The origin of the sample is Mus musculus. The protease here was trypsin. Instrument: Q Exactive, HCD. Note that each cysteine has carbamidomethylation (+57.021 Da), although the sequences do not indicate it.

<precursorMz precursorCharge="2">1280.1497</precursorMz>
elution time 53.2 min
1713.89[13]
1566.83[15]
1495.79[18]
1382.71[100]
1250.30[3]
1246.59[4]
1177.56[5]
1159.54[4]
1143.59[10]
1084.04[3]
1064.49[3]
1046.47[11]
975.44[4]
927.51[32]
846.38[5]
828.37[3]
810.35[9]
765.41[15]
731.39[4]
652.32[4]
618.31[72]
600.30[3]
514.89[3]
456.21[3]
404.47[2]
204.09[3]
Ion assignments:
ion	m/z
y6	618.31
y7 +I	731.39
y9 +PV	927.51
y11 +SE	1143.59
y14 +PAA	1382.71
y15 +L	1495.79
y16 +A	1566.83
y17 +F	1713.89
b9	846.38
b11 +FA	1064.49
b12 +L	1177.56
y6-18	600.30
b9-18	828.37
b10-18	975.44
b11-18	1046.47
internal PAASE	456.21
First choice: GSGSVDETLFALPAASEPVIPSSAEK
Match confidence: 0.90
Elemental formula: C112H179N27O41
Mass error: +3.8 ppm
Intensity explained: 86%
Backbone bonds with an ion: 8 of 25
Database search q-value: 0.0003
Measured neutral mass: 2558.285 Da
Order taken from the database: G1-L9, P13-A15, S16-E17, P18-V19, P21-K26